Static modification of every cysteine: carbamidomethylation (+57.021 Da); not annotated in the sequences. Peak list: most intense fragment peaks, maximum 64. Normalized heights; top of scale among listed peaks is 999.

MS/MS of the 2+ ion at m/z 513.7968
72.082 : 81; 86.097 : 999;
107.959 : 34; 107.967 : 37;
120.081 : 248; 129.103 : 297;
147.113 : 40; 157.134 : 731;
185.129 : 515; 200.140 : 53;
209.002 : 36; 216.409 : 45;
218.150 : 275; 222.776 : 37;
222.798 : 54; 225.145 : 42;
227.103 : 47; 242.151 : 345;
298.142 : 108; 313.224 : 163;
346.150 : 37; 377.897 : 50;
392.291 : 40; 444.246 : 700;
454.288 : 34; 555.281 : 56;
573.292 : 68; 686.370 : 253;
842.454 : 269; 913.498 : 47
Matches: {"LAGVLEPEAK": "confident"}
PTMs: none | Molecular formula: C46H79N11O15 | Calculated mass: 1025.5757 Da | Precursor error: +3.2 ppm | Intensity explained: 85% | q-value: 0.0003 | From protein: GMP synthase [glutamine-hydrolyzing] (BJF96_g199, A0A2J8D3U7) | Location: 302-311 | Measured neutral mass: 1025.579 Da
Annotation: y1 +K at 147.113, y2 +A at 218.150, y4 +PE at 444.246, y5 +E at 573.292, y6 +L at 686.370, y8 +GV at 842.454, y9 +A at 913.498, b2 +LA at 185.129, b3 +G at 242.151, y1-18 at 129.103, y2-18 at 200.140, y5-18 at 555.281, a2 at 157.134, internal EP at 227.103, internal PEA at 298.142, V immonium at 72.082, L/I immonium at 86.097

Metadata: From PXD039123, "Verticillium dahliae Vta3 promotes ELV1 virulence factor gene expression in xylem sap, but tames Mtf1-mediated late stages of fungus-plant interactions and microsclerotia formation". Sampled organism(s): Verticillium dahliae JR2. Sample details: strain: JR2; material: mycelium; medium: potato dextrose medium; time: 5 days growth; extract: GFP-Trap pull-down eluate. Proteolysis was carried out with trypsin. The spectra were recorded on Q Exactive HF. These are deconvoluted peaks, so an ion of higher charge, the precursor included, can appear at its 1+ m/z.